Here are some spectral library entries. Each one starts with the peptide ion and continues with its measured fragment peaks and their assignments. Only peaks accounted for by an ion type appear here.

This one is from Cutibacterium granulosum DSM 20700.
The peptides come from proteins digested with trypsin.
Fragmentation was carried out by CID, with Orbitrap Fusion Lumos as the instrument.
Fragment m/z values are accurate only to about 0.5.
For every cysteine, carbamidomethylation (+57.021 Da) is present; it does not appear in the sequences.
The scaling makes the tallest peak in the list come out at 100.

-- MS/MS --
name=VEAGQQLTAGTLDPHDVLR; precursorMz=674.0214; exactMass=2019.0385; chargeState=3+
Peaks
201.1   5 a2,
229.1   15 b2,
300.2   5 b3,
368.9   24 y6 2+,
387.3   4 y3,
502.3   6 y4,
533.5   3 y9 2+,
562.0   11 y10 2+,
597.4   6 y11 2+,
598.2   23 y17 3+,
613.3   5 b6,
639.3   3 y5,
648.1   28 y12 2+,
704.6   20 y13 2+,
726.5   5 b7,
736.5   18 y6,
737.4   7 y6 isotope,
759.8   14 b15 2+ or y14-H2O 2+,
768.7   20 y14 2+,
827.6   3 b8,
851.5   9 y7,
852.7   5 y7 isotope,
861.2   29 y16 2+,
896.8   100 y17 2+,
961.0   3 y18 2+,
964.6   3 y8,
1056.6   5 b11,
1122.7   3 y10,
1284.7   4 b13
Estimated probability: 99%

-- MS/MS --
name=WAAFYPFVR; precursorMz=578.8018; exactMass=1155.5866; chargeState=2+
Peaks
230.2   18 a2,
258.1   47 b2,
329.2   43 b3,
448.3   21 a4,
476.2   27 b4,
477.3   4 b4 isotope,
518.3   55 y4,
519.3   16 y4 isotope,
611.3   8 a5,
639.3   25 b5,
640.4   7 b5 isotope,
681.4   69 y5,
682.4   18 y5 isotope,
828.5   56 y6,
829.5   21 y6 isotope,
899.5   100 y7,
900.5   38 y7 isotope,
970.5   9 y8,
971.6   4 y8 isotope,
982.5   2 b8
Estimated probability: 99%

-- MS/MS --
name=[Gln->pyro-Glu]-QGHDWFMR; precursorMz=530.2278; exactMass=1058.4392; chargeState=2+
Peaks
175.1   15 y1,
278.2   12 a3,
306.2   67 y2 or b3,
421.2   100 b4,
422.2   11 b4 isotope,
446.4   33 y6 2+,
453.2   95 y3,
454.2   18 y3 isotope,
521.3   72 p-H2O 2+,
607.3   54 b5,
608.3   16 b5 isotope,
639.3   90 y4,
640.3   28 y4 isotope,
726.4   6 a6,
736.4   9 b6-H2O or y5-H2O,
754.4   86 y5,
755.3   30 y5 isotope,
885.4   12 b7,
886.4   8 b7 isotope
Estimated probability: 99%